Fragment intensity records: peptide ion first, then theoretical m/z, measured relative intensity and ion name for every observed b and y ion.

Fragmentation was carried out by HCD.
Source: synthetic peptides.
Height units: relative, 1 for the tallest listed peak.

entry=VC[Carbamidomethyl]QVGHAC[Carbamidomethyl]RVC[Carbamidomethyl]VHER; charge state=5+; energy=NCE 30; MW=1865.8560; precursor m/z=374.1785
     mass intensity       Ion
   175.12     0.330        y1
   221.11     0.060      y3^2
   260.11     0.040        b2
   304.16     0.120        y2
   350.66     0.020      y5^2
   372.51     0.010      y8^3
   388.16     0.040        b3
   396.19     0.110      y9^3
   441.22     0.200        y3
   441.88     0.390     y10^3
   460.88     0.380     y11^3
   476.22     0.030     b12^3
   478.25     0.040      y7^2
   493.91     0.100     y12^3
   540.29     0.050        y4
   558.26     0.290      y8^2
   593.78     1.000      y9^2
   662.31     0.090     y10^2
   690.82     0.240     y11^2
   700.32     0.070        y5
   740.36     0.030     y12^2
   799.39     0.050        y6
END

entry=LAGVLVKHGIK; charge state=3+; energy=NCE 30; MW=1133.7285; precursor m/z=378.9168
     mass intensity       Ion
   147.11     0.470        y1
   185.13     0.340        b2
   227.64     0.060      y4^2
   242.15     0.070        b3
   260.20     0.090        y2
   291.69     0.030      y5^2
   317.22     0.330        y3
   341.22     0.300        b4
   397.77     0.700      y7^2
   447.30     0.180      y8^2
   454.28     0.840        y4
   475.81     0.530      y9^2
   511.33     0.750     y10^2
   582.37     0.930        y5
   681.44     1.000        y6
   794.52     0.960        y7
   875.55     0.140        b9
   893.59     0.060        y8
END

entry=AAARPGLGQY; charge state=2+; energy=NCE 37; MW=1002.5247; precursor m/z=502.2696
     mass intensity       Ion
   143.08     0.400        b2
   182.08     1.000        y1
   319.19     0.080      b7^2
   370.22     0.620        b4
   524.29     0.280        b6
   634.32     0.150        y6
   637.38     0.530        b7
   694.40     0.810        b8
   790.42     0.130        y7
   822.46     0.570        b9
   861.46     0.410        y8
   932.49     0.100        y9
END